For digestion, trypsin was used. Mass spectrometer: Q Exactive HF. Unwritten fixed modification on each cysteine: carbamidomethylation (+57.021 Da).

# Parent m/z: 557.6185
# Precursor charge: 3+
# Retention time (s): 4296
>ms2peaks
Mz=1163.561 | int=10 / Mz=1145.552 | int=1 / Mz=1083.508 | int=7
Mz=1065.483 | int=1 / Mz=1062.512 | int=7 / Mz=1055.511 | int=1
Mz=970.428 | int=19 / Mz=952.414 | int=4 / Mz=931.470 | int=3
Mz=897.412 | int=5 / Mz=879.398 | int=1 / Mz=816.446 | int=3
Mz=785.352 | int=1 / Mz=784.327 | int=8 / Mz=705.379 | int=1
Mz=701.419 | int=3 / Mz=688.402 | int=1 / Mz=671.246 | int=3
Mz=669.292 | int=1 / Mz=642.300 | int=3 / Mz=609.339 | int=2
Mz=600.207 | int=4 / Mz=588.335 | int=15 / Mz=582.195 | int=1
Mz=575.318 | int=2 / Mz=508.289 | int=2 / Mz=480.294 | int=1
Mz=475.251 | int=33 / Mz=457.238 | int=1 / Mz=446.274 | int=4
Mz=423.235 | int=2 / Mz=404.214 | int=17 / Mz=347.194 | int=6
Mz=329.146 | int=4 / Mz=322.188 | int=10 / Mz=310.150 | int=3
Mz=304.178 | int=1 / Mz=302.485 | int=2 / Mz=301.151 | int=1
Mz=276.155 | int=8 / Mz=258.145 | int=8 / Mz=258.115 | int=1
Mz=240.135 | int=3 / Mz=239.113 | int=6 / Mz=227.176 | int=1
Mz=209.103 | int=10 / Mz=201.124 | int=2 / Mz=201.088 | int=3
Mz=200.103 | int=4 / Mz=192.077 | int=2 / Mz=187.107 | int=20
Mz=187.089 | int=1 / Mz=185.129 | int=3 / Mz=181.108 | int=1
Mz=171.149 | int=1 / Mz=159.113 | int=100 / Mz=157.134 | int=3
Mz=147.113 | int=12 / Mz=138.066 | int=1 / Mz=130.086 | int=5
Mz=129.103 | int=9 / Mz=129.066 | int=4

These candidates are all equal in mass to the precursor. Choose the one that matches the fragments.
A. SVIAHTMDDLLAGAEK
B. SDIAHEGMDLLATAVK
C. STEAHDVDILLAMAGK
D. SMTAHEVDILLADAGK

A, SVIAHTMDDLLAGAEK. In terms of matched b and y ions, the counts are 16 for A, 2 for B, 1 for C and 1 for D.

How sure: 99%
Fragment matches: 129.066 [int. AG] | 129.103 [y(1)-H2O] | 130.086 [y(1)-NH3] | 147.113 [y(1)] | 157.134 [int. IA-CO] | 159.113 [a(2)] | 181.108 [int. AH-CO] | 185.129 [int. IA] | 187.107 [b(2)] | 200.103 [int. AGA] | 201.088 [int. AE] | 209.103 [int. AH] | 227.176 [int. LL] | 239.113 [int. HT] | 258.145 [y(2)-H2O] | 276.155 [y(2)] | 310.150 [int. AHT] | 322.188 [int. IAH] | 329.146 [int. AGAE] | 347.194 [y(3)] | 404.214 [y(4)] | 423.235 [int. IAHT] | 457.238 [y(5)-H2O] | 475.251 [y(5)] | 480.294 [a(5)] | 508.289 [b(5)] | 588.335 [y(6)] | 609.339 [b(6)] | 642.300 [y(12)-NH3 2+] | 701.419 [y(7)] | 816.446 [y(8)] | 931.470 [y(9)] | 952.414 [b(9)-H2O] | 970.428 [b(9)] | 1062.512 [y(10)] | 1083.508 [b(10)] | 1145.552 [y(11)-H2O] | 1163.561 [y(11)]